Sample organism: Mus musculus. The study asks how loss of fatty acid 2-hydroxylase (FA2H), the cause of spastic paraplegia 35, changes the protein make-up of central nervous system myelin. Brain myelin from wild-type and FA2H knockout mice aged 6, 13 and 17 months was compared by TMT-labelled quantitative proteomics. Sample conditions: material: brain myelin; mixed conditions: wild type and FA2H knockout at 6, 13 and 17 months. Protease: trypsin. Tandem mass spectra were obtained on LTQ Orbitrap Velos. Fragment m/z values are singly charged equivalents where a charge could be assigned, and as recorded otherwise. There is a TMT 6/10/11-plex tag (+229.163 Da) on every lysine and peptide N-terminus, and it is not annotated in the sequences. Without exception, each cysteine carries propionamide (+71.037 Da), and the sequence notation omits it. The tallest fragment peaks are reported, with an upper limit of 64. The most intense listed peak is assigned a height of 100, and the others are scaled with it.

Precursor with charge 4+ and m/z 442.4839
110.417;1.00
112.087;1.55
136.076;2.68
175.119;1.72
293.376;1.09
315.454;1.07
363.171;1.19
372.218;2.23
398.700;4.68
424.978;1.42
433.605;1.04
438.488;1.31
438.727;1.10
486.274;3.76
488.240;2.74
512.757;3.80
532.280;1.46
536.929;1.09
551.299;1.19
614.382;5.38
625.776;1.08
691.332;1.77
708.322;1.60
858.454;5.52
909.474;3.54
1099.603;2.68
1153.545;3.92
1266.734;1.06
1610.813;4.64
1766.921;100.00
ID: RLDEDLAGYCRR, high
Modified residues: only the fixed ones; Precursor mass error: -1.8 ppm; Share of listed intensity explained: 89%; Backbone bonds with an ion: 7 of 11; Protein's organism: Mus musculus; Precursor neutral mass: 1765.906 Da
Peak labels: 112.087 is imm. R-NH3, 136.076 is imm. Y, 175.119 is y(1), 372.218 is b(4)^2+, 398.700 is y(6)^2+, 486.274 is b(6)^2+, 488.240 is y(3)-NH3, 512.757 is y(8)^2+, 614.382 is b(3), 625.776 is y(10)-H2O^2+, 691.332 is y(11)^2+, 708.322 is y(5)-NH3, 858.454 is b(5), 909.474 is y(7), 1099.603 is b(8), 1153.545 is y(9), 1766.921 is prec